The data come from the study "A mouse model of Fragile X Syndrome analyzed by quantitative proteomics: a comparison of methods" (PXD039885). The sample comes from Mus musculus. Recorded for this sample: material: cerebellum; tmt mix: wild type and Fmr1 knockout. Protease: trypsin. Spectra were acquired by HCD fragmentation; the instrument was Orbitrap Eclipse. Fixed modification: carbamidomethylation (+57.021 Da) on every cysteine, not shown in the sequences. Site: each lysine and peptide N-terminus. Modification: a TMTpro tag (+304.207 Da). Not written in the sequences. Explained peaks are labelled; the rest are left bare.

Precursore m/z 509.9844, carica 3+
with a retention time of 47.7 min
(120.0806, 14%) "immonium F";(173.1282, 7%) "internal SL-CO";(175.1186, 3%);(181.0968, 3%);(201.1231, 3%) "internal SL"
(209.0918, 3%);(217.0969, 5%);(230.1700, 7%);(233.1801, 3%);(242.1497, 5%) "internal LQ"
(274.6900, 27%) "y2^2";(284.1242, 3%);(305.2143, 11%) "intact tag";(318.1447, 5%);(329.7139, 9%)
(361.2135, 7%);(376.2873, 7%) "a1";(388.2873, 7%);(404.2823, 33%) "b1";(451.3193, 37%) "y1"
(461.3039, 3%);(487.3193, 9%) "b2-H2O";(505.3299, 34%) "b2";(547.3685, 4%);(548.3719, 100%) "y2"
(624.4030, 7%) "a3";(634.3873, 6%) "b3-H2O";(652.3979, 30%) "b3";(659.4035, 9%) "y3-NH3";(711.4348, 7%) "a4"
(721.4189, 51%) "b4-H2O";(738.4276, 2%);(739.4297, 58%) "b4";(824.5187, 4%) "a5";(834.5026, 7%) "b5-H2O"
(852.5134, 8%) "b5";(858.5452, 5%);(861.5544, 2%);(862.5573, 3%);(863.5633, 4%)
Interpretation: VTFSLQPK [firm]
Calculated monoisotopic mass: 1526.9318 Da
Share of listed intensity explained: 86%
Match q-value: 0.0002
Stretches of unproven order: none